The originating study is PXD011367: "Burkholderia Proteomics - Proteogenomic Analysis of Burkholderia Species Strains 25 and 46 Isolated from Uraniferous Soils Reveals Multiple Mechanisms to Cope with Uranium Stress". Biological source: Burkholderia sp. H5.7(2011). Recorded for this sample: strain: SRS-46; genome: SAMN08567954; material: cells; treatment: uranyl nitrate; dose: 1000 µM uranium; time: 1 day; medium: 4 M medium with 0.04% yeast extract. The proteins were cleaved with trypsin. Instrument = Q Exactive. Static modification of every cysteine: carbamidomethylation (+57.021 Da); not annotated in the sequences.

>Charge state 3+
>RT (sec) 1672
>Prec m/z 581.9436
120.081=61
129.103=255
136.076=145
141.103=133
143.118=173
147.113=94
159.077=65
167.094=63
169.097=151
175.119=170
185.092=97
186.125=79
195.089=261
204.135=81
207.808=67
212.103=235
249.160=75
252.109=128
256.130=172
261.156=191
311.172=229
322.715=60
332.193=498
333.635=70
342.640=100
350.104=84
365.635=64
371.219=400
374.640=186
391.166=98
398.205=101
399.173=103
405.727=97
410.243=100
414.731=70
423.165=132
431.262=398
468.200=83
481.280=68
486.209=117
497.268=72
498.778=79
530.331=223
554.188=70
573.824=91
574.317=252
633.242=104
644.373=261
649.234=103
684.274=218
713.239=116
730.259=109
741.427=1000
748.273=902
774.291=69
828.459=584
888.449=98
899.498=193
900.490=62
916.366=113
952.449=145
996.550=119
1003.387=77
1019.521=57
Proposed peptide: GHGFSM(+15.99)DPASPNVVAGGK
Confidence: almost certain, 99%
Also possible: none in contention
Error: +2.5 ppm | Bonds covered: 16 of 17 | Neutral mass: 1742.809 Da
What each peak is: imm(F) (120.081), y1-H2O (129.103), int(PA-CO) (141.103), y1 (147.113), int(AS) (159.077), a2 (167.094), int(PA) (169.097), int(SP) (185.092), y2-H2O (186.125), b2 (195.089), y2 (204.135), int(PN) (212.103), b3 (252.109), int(PAS) (256.130), y3 (261.156), int(PNV) (311.172), y4 (332.193), int(SM(+15.99)D) (350.104), b7-H2O^2 (365.635), y8^2 (371.219), b7^2 (374.640), int(SPNV) (398.205), b4 (399.173), y9-H2O^2 (405.727), int(PNVV) (410.243), y9^2 (414.731), b8^2 (423.165), y5 (431.262), b5-H2O (468.200), int(PNVVA) (481.280), b5 (486.209), y11^2 (498.778), y6 (530.331), b6 (633.242), y7 (644.373), b7-CH4SO (684.274), b7-H2O (730.259), y8 (741.427), b7 (748.273), y9 (828.459), y10 (899.498), b9 (916.366), y11 (996.550), b10 (1003.387)